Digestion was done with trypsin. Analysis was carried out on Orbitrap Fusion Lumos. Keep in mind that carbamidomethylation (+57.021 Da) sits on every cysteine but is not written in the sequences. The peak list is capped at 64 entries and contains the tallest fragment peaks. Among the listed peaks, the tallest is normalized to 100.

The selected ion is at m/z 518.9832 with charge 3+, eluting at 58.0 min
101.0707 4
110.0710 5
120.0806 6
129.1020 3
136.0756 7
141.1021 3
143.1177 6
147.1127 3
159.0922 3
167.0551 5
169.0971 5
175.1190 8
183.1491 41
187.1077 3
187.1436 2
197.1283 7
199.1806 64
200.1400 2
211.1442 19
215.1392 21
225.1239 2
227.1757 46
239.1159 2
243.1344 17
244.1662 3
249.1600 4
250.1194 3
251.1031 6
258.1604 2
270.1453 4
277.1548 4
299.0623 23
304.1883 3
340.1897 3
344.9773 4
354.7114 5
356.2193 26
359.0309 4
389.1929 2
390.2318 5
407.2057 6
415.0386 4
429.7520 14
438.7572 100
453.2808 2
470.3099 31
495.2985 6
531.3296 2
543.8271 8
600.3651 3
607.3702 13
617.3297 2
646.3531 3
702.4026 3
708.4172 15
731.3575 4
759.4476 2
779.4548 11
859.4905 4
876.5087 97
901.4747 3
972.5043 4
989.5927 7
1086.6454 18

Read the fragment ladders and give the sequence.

For precursor m/z 518.9832 and charge 3+: neutral mass 1553.928 Da.

Reading the y ions from the C-terminus, with water plus a proton (19.018) as the start:
y1 175.1190: +156.1012 = R
y 470.3099: +295.1909 = residues not identified by this step
y 607.3702: +137.0603 = H
y 708.4172: +101.0470 = T
y 779.4548: +71.0376 = A
y 876.5087: +97.0539 = P
y 989.5927: +113.0840 = L/I
y 1086.6454: +97.0527 = P
Delta (MH+ - last y): 468.29 = residues not identified by this step

From the N-terminus, the b series, with one proton (1.007) as its origin:
b2 227.1757: +226.1684 = a gap consistent with L/I + L/I
b3 356.2193: +129.0436 = E

Across the two ladders, b 356.2193 to the complement of y 1086.6454: 113.08 = L/I

These steps get as far as [gap 226.1684]ELPLPATH[gap 295.1909]R, leaving the gaps open. Read L as L or I.

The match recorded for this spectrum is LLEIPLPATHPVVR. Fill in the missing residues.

LL weighs 226.168, for the gap of 226.1684.
PVV weighs 295.190, for the gap of 295.1909.
Total: 1553.929 Da calculated, 1553.928 Da from the precursor.

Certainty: very high, 99%
What each peak is: y1 (175.1190); y4 (470.3099); y5 (607.3702); y5²⁺ (304.1883); y6 (708.4172); y6²⁺ (354.7114); y7 (779.4548); y7²⁺ (390.2318); y8 (876.5087); y8²⁺ (438.7572); y9 (989.5927); y9²⁺ (495.2985); y10 (1086.6454); y10²⁺ (543.8271); y11²⁺ (600.3651); b2 (227.1757); b3 (356.2193); y4-NH3 (453.2808); y8-H2O²⁺ (429.7520); a2 (199.1806); PA-CO internal (141.1021); PA internal (169.0971); IP-CO internal (183.1491); PV internal (197.1283); IP internal (211.1442); LE-CO internal (215.1392); LE-H2O internal (225.1239); TH internal (239.1159); LE internal (243.1344); PAT internal (270.1453); EIP internal (340.1897); PATH internal (407.2057); imm H (110.0710)